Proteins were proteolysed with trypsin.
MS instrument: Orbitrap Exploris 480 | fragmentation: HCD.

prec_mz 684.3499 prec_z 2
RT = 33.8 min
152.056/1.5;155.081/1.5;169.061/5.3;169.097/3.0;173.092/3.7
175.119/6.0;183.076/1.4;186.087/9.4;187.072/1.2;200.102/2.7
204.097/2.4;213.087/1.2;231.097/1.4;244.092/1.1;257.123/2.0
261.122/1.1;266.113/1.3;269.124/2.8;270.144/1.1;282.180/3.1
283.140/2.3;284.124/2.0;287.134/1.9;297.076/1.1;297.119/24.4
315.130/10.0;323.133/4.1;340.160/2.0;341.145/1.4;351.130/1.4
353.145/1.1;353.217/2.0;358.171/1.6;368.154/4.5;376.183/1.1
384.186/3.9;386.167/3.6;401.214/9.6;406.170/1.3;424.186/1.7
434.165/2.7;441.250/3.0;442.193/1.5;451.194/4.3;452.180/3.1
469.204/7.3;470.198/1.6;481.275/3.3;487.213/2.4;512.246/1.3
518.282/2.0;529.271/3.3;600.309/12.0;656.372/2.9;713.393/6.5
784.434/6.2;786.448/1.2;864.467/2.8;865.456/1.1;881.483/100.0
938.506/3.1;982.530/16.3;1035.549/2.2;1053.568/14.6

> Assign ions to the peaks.
175.12 y1 +R; 401.21 y3 +PE; 529.27 y4 +Q; 600.31 y5 +A; 713.39 y6 +I; 784.43 y7 +A; 881.48 y8 +P; 441.25 y8^2; 982.53 y9 +T; 1053.57 y10 +A; 187.07 b2 +EG; 315.13 b3 +Q; 386.17 b4 +A; 487.21 b5 +T; 384.19 y3-NH3; 512.25 y4-NH3; 1035.55 y10-H2O; 518.28 y10-H2O^2; 169.06 b2-H2O; 297.12 b3-H2O; 368.15 b4-H2O; 469.20 b5-H2O; 287.13 a3; 358.17 a4; 155.08 int(AT-H2O); 169.10 int(PA); 173.09 int(AT); 186.09 int(GQ); 200.10 int(QA); 257.12 int(GQA); 270.14 int(ATP); 282.18 int(PAI); 353.22 int(PAIA); 481.28 int(PAIAQ)

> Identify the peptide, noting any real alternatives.
EGQATPAIAQPER
Est. probability: 0.99

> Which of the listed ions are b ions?
b2, b3, b4 and b5.

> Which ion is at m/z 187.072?
Ion b2 is the peak at m/z 187.072: the first 2 residues (EG), charge 1+.